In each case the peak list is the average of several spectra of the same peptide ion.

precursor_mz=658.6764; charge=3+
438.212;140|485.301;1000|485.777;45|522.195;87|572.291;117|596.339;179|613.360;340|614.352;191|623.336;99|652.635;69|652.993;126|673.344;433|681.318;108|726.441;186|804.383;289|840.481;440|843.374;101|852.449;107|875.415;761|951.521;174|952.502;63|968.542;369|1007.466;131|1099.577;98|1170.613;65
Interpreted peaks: 485.301 -> y4, 613.360 -> y5 +Q, 726.441 -> y6 +L, 840.481 -> y7 +N, 968.542 -> y8 +Q, 1099.577 -> y9 +M, 1170.613 -> y10 +A, 572.291 -> b5, 673.344 -> b6 +T, 804.383 -> b7 +M, 875.415 -> b8 +A, 438.212 -> b8^2+, 681.318 -> b12^2+, 951.521 -> y8-NH3, 652.993 -> precursor-NH3^3+
Peptide call: KQVESTMAMQNLQPQLK - firm
Monoisotopic mass: 1973.0074 Da; Share of listed intensity explained: 81%; Order not shown by the fragments: K1-S5, P14-K17

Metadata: Species sampled: Zea mays. Note that fragmentation was by CID.